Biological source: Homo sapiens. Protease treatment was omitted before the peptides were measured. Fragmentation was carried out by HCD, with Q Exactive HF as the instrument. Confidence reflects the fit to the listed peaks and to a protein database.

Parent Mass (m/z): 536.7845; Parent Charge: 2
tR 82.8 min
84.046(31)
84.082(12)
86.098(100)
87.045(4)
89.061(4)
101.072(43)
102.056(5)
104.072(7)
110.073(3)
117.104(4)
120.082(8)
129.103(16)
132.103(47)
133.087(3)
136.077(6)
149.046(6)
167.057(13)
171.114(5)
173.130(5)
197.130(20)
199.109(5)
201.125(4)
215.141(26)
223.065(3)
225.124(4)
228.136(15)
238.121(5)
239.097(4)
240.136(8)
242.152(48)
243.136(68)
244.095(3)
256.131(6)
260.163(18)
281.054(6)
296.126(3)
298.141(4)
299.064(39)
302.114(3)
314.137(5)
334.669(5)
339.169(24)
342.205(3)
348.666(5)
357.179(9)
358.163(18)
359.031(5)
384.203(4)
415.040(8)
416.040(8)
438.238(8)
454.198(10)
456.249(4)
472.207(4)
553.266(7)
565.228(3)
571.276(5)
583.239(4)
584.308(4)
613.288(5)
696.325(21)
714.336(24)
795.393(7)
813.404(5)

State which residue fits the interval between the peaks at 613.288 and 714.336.
That is a gap of 101.048, so it matches threonine (T) (residue mass 101.048).

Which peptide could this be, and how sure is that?
LEDPTGTVQL
Est. probability: 98%
Alternatives: none

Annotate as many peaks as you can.
84.046 (immonium E-H2O); 86.098 (immonium L/I); 101.072 (immonium Q); 102.056 (immonium E); 132.103 (y1); 171.114 (int(PT-CO)); 173.130 (int(TV-CO)); 199.109 (int(PT)); 201.125 (int(TV)); 215.141 (a2); 225.124 (b2-H2O); 228.136 (int(VQ)); 238.121 (int(PTG-H2O)); 242.152 (y2-H2O); 243.136 (b2); 256.131 (int(PTG)); 260.163 (y2); 296.126 (int(DPT-H2O)); 314.137 (int(DPT)); 342.205 (y3-NH3); 357.179 (int(PTGT)); 358.163 (b3); 456.249 (int(PTGTV)); 584.308 (int(PTGTVQ)); 613.288 (b6); 696.325 (b7-H2O); 714.336 (b7); 795.393 (b8-H2O); 813.404 (b8)